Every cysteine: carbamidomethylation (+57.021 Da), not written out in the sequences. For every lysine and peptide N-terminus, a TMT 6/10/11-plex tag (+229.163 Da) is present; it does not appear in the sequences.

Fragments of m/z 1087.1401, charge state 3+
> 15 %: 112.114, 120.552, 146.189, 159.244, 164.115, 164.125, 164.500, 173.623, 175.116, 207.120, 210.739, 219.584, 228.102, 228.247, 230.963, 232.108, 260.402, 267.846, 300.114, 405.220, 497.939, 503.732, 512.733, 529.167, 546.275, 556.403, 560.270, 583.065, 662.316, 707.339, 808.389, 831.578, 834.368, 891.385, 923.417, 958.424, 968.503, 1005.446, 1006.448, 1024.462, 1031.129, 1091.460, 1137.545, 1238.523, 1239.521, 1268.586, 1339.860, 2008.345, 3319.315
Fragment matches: y1 (175.116); y3 (405.220); y6 (662.316); b4 (707.339); b5 (808.389); y8 (834.368); b6 (923.417); b7-H2O (1006.448); b7 (1024.462); y11-CH4SO (1091.460); b8 (1137.545); y12-CH4SO (1238.523); y12-CH4SO 13C (1239.521); b9 (1268.586)
Potential peptides:
1. YDQATDTIMCVTESIFSSM[Oxidation]GDAGEMVR	strong
Formula: C132[13C]4H216N33[15N]O50S4
Precursor mass error: -12.5 ppm
Matched intensity: 44%
Cleavages seen: 10 of 26

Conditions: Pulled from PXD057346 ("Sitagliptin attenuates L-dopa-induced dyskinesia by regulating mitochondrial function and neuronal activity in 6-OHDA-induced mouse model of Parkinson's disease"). The origin of the sample is Mus musculus. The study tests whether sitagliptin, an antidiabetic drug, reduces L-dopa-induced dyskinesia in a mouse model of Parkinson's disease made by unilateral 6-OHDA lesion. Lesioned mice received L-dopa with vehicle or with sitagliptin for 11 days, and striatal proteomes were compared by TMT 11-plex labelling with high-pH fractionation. Conditions of this sample: run type: fraction series; material: striatum; mixed conditions: vehicle + L-dopa and sitagliptin + L-dopa; fraction: fraction 11. Enzymatic digestion was performed using trypsin. These are HCD spectra acquired on Orbitrap Exploris 240.